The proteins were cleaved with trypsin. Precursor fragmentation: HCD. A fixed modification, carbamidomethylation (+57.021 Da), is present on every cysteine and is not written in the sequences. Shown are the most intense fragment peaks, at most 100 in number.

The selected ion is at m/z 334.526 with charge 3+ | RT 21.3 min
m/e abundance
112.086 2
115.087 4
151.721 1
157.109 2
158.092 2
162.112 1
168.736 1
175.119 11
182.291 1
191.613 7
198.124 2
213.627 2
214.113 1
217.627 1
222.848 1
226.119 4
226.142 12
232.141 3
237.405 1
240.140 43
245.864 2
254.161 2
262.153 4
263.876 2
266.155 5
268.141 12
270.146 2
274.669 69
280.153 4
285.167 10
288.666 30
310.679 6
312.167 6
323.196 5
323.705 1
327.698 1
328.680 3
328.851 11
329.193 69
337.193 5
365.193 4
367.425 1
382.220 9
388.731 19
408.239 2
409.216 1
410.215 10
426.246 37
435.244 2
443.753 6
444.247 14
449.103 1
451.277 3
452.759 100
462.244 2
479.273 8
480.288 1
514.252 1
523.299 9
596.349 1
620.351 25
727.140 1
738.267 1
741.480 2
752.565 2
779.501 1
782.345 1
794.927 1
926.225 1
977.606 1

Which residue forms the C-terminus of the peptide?
Arginine, written R.

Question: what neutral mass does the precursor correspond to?
Subtract 1.00728 from the m/z and multiply the result by 3: 1000.556 Da.

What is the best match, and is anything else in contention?
PQRPPPPGR 99%

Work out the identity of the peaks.
imm(R-NH3) (112.086), y1-H2O (157.109), y1-NH3 (158.092), y1 (175.119), b3²⁺ (191.613), a2 (198.124), y4²⁺ (213.627), b2 (226.119), y2 (232.141), b4²⁺ (240.140), int RP (254.161), y5²⁺ (262.153), b5-NH3²⁺ (280.153), int QR (285.167), b5²⁺ (288.666), y6²⁺ (310.679), y3-NH3 (312.167), b6-NH3²⁺ (328.680), precursor-NH3³⁺ (328.851), y3 (329.193), b6²⁺ (337.193), b3-NH3 (365.193), b3 (382.220), y7²⁺ (388.731), y4-H2O (408.239), y4-NH3 (409.216), y4 (426.246), y8-NH3²⁺ (444.247), a4 (451.277), y8²⁺ (452.759), b4-NH3 (462.244), b4 (479.273), y5 (523.299), y6 (620.351)

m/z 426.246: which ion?
At m/z 426.246 the ion is y4, which denotes the last 4 residues (PPGR), charge 1+.

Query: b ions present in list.
b2, b3, b4, b5 and b6.

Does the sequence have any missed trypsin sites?
Count: 0.

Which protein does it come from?
Basic salivary proline-rich protein 3 (PRB3, Q04118), residues 299 to 307.